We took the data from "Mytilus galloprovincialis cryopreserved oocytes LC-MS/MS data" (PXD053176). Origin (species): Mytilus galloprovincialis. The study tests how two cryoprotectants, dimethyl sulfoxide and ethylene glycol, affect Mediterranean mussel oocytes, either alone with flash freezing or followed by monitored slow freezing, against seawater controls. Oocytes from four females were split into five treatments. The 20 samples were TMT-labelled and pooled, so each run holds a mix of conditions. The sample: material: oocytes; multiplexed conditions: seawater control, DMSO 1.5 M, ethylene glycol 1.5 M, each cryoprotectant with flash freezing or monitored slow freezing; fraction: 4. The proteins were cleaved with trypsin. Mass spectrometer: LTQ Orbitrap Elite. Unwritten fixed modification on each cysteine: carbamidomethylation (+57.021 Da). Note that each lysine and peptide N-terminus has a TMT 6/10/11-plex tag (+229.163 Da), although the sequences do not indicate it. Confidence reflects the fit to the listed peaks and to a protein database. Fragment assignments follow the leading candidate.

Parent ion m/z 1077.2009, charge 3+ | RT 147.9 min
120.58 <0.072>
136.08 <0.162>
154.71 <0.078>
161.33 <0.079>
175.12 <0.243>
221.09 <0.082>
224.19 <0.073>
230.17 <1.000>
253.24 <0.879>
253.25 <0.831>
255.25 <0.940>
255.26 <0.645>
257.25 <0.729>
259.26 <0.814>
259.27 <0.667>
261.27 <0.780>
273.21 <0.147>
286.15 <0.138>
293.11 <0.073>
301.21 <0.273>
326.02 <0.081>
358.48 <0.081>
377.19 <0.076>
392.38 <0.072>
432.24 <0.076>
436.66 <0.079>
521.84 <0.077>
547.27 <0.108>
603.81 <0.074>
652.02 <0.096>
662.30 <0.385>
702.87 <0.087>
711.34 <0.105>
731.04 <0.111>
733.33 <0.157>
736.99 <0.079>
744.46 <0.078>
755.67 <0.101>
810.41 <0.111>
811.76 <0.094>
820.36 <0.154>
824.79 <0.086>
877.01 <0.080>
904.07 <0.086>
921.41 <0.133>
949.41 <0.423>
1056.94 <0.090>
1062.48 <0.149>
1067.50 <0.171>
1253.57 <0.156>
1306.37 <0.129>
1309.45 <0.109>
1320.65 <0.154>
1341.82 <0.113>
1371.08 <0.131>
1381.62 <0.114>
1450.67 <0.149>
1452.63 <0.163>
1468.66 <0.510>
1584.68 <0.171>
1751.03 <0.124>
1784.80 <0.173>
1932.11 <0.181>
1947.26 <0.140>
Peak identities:
| m/z | ion |
|---|---|
| 175.12 | y1 |
| 711.34 | y7 |
| 810.41 | y8 |
| 1067.50 | y10 |
| 1253.57 | y11 |
| 1381.62 | y12 |
| 1468.66 | y13 |
| 301.21 | b1 |
| 432.24 | b2 |
| 547.27 | b3 |
| 662.30 | b4 |
| 733.33 | b5 |
| 820.36 | b6 |
| 949.41 | b7 |
| 1062.48 | b8 |
| 286.15 | y3-NH3 |
| 1450.67 | y13-H2O |
| 273.21 | a1 |
| 921.41 | a7 |
| 136.08 | imm. Y |
| 230.17 | whole tag |
Potential peptides:
- AMDDASEILNKDSQWQEVSSAYGAR (high, 99%)
Chemical formula: C132[13C]8H219N35[15N]2O48S
Calculated monoisotopic mass: 3228.5763 Da
Backbone bonds with an ion: 15 of 24
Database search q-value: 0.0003
Source protein: MICOS complex subunit MIC60 (MGAL_10B032260, A0A8B6F587)
Species: Mytilus galloprovincialis
Observed mass: 3228.581 Da
Residues the ladder does not order: L9-D12, Q16-E17, S19-A24